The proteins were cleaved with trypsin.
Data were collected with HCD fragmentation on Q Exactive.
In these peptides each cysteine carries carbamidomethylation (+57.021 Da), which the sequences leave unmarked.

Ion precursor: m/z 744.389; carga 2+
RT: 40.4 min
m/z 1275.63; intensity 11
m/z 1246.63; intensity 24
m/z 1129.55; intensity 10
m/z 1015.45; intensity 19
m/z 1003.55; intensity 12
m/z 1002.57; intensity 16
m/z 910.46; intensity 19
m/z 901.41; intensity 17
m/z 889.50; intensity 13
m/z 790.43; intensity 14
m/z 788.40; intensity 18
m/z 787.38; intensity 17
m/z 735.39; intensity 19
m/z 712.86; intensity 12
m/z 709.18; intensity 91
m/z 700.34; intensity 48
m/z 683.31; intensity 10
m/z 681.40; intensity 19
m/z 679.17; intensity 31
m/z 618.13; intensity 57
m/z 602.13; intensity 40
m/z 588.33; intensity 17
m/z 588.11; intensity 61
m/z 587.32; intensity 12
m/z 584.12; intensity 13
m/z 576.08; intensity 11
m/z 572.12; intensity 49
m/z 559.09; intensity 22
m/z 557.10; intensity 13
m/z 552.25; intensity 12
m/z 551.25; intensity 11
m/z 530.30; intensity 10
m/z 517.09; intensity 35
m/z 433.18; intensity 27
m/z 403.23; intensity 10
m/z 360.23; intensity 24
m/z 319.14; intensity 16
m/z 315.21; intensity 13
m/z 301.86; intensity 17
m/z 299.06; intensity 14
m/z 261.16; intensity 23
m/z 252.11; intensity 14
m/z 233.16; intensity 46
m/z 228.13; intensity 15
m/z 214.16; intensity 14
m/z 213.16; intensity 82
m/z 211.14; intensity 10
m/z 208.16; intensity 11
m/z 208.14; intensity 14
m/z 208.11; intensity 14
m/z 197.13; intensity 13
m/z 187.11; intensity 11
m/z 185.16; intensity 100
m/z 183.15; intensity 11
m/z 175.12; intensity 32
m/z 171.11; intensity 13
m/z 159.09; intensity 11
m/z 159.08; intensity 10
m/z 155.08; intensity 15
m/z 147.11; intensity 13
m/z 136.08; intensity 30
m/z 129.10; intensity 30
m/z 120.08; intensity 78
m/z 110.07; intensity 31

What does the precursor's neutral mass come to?
A neutral mass of 1486.763 Da follows from (m/z − 1.00728) × 2.

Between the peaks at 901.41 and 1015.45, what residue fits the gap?
Observed difference: 114.04. Matching residue: asparagine (N). Residue mass: 114.04.

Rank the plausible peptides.
VIFINNSPAVNHY
P(correct): 0.99

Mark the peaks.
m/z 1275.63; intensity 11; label none
m/z 1246.63; intensity 24; label none
m/z 1129.55; intensity 10; label none
m/z 1015.45; intensity 19; label y(9)
m/z 1003.55; intensity 12; label none
m/z 1002.57; intensity 16; label none
m/z 910.46; intensity 19; label none
m/z 901.41; intensity 17; label y(8)
m/z 889.50; intensity 13; label none
m/z 790.43; intensity 14; label none
m/z 788.40; intensity 18; label none
m/z 787.38; intensity 17; label none
m/z 735.39; intensity 19; label none
m/z 712.86; intensity 12; label none
m/z 709.18; intensity 91; label none
m/z 700.34; intensity 48; label y(6)
m/z 683.31; intensity 10; label y(6)-NH3
m/z 681.40; intensity 19; label none
m/z 679.17; intensity 31; label none
m/z 618.13; intensity 57; label none
m/z 602.13; intensity 40; label none
m/z 588.33; intensity 17; label none
m/z 588.11; intensity 61; label none
m/z 587.32; intensity 12; label none
m/z 584.12; intensity 13; label none
m/z 576.08; intensity 11; label none
m/z 572.12; intensity 49; label none
m/z 559.09; intensity 22; label none
m/z 557.10; intensity 13; label none
m/z 552.25; intensity 12; label none
m/z 551.25; intensity 11; label none
m/z 530.30; intensity 10; label none
m/z 517.09; intensity 35; label none
m/z 433.18; intensity 27; label y(3)
m/z 403.23; intensity 10; label none
m/z 360.23; intensity 24; label b(3)
m/z 319.14; intensity 16; label y(2)
m/z 315.21; intensity 13; label none
m/z 301.86; intensity 17; label none
m/z 299.06; intensity 14; label none
m/z 261.16; intensity 23; label none
m/z 252.11; intensity 14; label none
m/z 233.16; intensity 46; label none
m/z 228.13; intensity 15; label none
m/z 214.16; intensity 14; label none
m/z 213.16; intensity 82; label b(2)
m/z 211.14; intensity 10; label none
m/z 208.16; intensity 11; label none
m/z 208.14; intensity 14; label none
m/z 208.11; intensity 14; label none
m/z 197.13; intensity 13; label none
m/z 187.11; intensity 11; label none
m/z 185.16; intensity 100; label a(2)
m/z 183.15; intensity 11; label none
m/z 175.12; intensity 32; label none
m/z 171.11; intensity 13; label none
m/z 159.09; intensity 11; label none
m/z 159.08; intensity 10; label none
m/z 155.08; intensity 15; label none
m/z 147.11; intensity 13; label none
m/z 136.08; intensity 30; label immonium Y
m/z 129.10; intensity 30; label none
m/z 120.08; intensity 78; label immonium F
m/z 110.07; intensity 31; label immonium H

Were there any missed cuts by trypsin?
None.

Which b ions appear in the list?
b2 and b3.

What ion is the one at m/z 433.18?
The annotation at m/z 433.18 is y(3), which stands for the last 3 residues (NHY), charge 1+.